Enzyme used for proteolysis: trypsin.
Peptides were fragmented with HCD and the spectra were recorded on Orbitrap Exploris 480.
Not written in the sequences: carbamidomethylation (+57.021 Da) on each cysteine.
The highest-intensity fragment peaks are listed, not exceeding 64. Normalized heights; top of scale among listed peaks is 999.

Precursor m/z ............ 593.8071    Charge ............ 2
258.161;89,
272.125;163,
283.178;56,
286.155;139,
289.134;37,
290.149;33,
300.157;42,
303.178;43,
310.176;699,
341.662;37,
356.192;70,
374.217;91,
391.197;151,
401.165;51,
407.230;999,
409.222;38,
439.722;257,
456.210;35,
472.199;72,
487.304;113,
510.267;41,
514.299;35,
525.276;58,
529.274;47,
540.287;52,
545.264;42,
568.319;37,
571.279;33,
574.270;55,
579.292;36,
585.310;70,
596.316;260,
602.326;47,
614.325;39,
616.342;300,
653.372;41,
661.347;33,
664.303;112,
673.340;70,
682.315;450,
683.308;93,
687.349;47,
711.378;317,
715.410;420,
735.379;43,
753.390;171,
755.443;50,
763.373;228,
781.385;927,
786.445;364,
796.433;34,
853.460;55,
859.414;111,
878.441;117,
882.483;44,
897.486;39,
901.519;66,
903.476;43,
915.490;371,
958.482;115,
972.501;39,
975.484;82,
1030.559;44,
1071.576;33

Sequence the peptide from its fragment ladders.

Precursor m/z 593.8071, charge 2+, neutral mass 1185.600 Da.

y ladder from the C-terminus, baseline water + proton = 19.018:
y2 303.178: +284.160 = perhaps Q + R (order unknown)
y3 374.217: +71.039 = A
y4 487.304: +113.087 = L/I
y5 616.342: +129.038 = E
y6 715.410: +99.068 = V
y7 786.445: +71.035 = A
y8 915.490: +129.045 = E
y? 1071.576: +156.086 = perhaps R, or G + V (order unknown)
Beyond the last y ion, up to the whole peptide (MH+): 115.03 = D

b fragments, read from the N-terminus, starting with one proton (1.007):
b? 272.125: +271.118 = perhaps D + R (order unknown)
b? 401.165: +129.040 = E
b? 472.199: +71.034 = A
b? 571.279: +99.080 = V

So far the sequence reads D[156.086 Da]EAVELA[284.160 Da], with masses in place of the unread parts. L is written for L/I.

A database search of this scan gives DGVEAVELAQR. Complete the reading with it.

156.086 Da is GV, whose residues add up to 156.090.
284.160 Da is QR, whose residues add up to 284.160.
Whole peptide: calculated 1185.599 Da, measured 1185.600.

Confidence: almost certain
Marked peaks:
y2+ 303.178
y3+ 374.217
y4+ 487.304
y5+ 616.342
y6+ 715.410
y7+ 786.445
y8+ 915.490
y10+ 1071.576
b3+ 272.125
b4+ 401.165
b5+ 472.199
b6+ 571.279
y2-NH3+ 286.155
y5-NH3++ 300.157
y8-H2O+ 897.486
b7-H2O+ 682.315